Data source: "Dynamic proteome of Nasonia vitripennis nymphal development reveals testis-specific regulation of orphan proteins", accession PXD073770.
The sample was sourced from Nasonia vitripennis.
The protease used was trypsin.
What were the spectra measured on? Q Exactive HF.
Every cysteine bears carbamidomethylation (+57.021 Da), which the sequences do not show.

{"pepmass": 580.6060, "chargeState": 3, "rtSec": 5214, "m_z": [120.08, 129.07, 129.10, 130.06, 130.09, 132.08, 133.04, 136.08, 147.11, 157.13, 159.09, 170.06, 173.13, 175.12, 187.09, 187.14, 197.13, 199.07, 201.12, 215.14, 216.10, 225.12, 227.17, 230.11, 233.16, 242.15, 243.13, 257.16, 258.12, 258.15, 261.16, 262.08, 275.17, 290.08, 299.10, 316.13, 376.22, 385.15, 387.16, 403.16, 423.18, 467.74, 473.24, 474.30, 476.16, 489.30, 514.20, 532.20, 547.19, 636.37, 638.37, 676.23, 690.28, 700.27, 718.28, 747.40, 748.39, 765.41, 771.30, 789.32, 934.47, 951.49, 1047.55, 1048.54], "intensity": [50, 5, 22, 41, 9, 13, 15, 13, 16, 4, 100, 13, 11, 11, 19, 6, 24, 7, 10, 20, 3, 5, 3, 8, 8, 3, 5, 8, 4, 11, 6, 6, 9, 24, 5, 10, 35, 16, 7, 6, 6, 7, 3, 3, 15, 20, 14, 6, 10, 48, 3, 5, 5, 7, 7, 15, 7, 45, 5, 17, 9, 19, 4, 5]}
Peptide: EICEWAWEFLTQK
Reliability: 0.99
Calculated mass: 1738.8025 Da; Precursor mass error: -3.6 ppm; Backbone bonds with an ion: 11 of 12; Protein match: Alanine--tRNA ligase (A0A7M7QGL2); Position in protein: 112-124; Neutral mass: 1738.796 Da; Order not fixed by the main ion series: E1-I2
Marked peaks:
imm. W: 159.09
imm. F: 120.08
y(5): 636.37
y(6): 765.41
y(3): 376.22
int. CE: 290.08
y(1)-18: 129.10
a(2): 215.14
y(4): 489.30
y(7): 951.49
b(6): 789.32
b(3)-18: 385.15
y(1): 147.11
int. CEW: 476.16
y(6)-18: 747.40
imm. C(cam): 133.04
b(4)-18: 514.20
int. CEWA: 547.19
int. EW: 316.13
y(2): 275.17
y(7)-17: 934.47
y(1)-17: 130.09
int. FL-28: 233.16
y(2)-18: 257.16
b(5): 718.28
b(5)-18: 700.27
y(7)-17^2+: 467.74
b(3): 403.16
b(4): 532.20
int. CE-28: 262.08
int. FL: 261.16
b(2)-18: 225.12
b(2): 243.13